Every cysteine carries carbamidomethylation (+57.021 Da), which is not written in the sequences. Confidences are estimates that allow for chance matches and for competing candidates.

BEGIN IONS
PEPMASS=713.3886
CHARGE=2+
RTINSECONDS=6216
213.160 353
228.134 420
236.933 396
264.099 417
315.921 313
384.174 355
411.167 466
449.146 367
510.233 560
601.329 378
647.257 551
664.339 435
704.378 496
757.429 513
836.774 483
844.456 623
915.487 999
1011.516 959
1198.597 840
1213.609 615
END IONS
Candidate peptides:
  VITTFTVIADM(ox)AK - fairly confident
Modifications: oxidation on M11
Chemical formula: C64H108N14O20S
Intensity explained: 27%
Backbone bonds with an ion: 3 of 12
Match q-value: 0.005
Precursor neutral mass: 1424.763 Da
Explained peaks: b2 213.160 | y6 664.339 | parent-18^2 704.378 | y9 1011.516 | y11 1213.609

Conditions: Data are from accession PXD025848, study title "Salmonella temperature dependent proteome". The sample was prepared from Salmonella enterica subsp. enterica serovar Typhimurium str. 14028S. Recorded for this sample: strain: 14028s (NCTC 12023); genotype: wild type; material: whole cell lysate; treatment: growth temperature 20 °C; medium: LB medium. Digestion: trypsin. Measurements were performed with Q Exactive as the instrument.